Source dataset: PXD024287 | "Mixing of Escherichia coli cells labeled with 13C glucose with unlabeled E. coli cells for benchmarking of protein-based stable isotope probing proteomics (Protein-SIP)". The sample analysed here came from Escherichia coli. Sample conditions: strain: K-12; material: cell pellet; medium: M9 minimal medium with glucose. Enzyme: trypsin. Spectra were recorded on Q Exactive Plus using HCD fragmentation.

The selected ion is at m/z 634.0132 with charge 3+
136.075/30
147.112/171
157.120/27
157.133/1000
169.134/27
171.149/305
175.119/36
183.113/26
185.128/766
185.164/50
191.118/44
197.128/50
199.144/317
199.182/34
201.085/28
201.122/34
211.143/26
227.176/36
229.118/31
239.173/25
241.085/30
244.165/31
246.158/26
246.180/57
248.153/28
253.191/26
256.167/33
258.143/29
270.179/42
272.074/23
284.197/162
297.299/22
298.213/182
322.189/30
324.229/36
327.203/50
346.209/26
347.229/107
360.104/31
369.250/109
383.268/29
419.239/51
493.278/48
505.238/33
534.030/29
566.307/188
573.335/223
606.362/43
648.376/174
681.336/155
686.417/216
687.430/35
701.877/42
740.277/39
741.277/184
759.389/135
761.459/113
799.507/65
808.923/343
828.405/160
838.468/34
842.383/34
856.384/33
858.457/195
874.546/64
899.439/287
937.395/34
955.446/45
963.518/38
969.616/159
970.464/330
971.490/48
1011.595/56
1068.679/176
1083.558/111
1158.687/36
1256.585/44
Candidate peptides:
- ALVVDDEFHLIGMITVK: confident, 99%
Chemical formula: C87H142N20O25S | Share of listed intensity explained: 51% | Bonds covered: 11 of 16 | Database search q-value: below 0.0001 | Protein: Inosine-5'-monophosphate dehydrogenase (guaB, P0ADG8) | Position in protein: 183-199 | Organism: Escherichia coli
Fragment annotation:
y1 147.112
a2 157.133
VV-CO internal 171.149
TV-H2O internal 183.113
b2 185.128
VV internal 199.144
LI-CO internal 199.182
TV internal 201.122
LI internal 227.176
y2 246.180
b3 284.197
y3 347.229
DDE internal 360.104
b4 383.268
y6 648.376
y12²⁺ 701.877
y13²⁺ 759.389
y7 761.459
y14²⁺ 808.923
y15²⁺ 858.457
y8 874.546
y9 1011.595
Probably mixed in: ALLAAFDFPFR, charge 2, m/z 634.35; its peaks: y1 175.119, b3 298.213, y2 322.189, b4 369.250, y3 419.239, y4 566.307, y5 681.336, y6 828.405, y7 899.439, y9 1083.558